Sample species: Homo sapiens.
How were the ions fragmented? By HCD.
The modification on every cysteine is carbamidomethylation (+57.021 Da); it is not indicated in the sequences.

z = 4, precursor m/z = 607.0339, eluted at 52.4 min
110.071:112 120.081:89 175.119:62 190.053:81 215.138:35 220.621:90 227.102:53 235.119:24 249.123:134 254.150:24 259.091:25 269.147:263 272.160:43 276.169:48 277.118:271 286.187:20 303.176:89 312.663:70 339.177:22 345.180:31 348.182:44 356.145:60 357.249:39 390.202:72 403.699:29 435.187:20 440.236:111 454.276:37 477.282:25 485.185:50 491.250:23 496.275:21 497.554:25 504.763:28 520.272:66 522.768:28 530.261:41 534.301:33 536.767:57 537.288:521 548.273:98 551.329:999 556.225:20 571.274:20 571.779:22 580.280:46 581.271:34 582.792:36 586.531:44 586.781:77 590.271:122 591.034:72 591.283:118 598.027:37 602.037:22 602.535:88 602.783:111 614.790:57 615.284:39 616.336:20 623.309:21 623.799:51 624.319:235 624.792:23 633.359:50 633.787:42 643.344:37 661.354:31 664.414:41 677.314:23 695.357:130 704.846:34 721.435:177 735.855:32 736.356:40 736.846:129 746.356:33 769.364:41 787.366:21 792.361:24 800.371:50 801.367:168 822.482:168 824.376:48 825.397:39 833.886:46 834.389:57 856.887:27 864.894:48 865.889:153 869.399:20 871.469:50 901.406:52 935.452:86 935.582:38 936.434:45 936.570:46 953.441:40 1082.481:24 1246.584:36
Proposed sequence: (ac)-M(ox)LFRLSEHSSPEEEASPHQR (prob. 99%)
Molecular formula: C102H157N31O36S | Monoisotopic mass: 2424.1128 Da | Cleavages seen: 14 of 19 | Source protein: Protein phosphatase 1 regulatory subunit 1B (PPP1R1B, Q9UD71) | Observed mass: 2424.106 Da | Order not fixed by the main ion series: L2-E7
Fragment matches:
175.119: y1
303.176: y2
440.236: y3
220.621: y3^2
537.288: y4
269.147: y4^2
624.319: y5
312.663: y5^2
695.357: y6
348.182: y6^2
953.441: y8
1082.481: y9
590.271: y10^2
633.787: y11^2
497.554: y13^3
190.053: b1
536.767: b8^2
580.280: b9^2
1246.584: b10
623.799: b10^2
736.846: b12^2
801.367: b13^2
865.889: b14^2
901.406: b15^2
339.177: y6-18^2
403.699: y7-18^2
581.271: y10-18^2
871.469: b7-64
571.274: b9-18^2
614.790: b10-18^2
615.284: b10-17^2
792.361: b13-18^2
856.887: b14-18^2
591.034: parent-64^4
602.535: parent-18^4
602.783: parent-17^4
227.102: internal PE
235.119: internal PH
259.091: internal EE
356.145: internal PEE
485.185: internal PEEE
556.225: internal PEEEA
110.071: imm H
120.081: imm F
571.779: b9-18^2 isotope
591.283: parent-64^4 isotope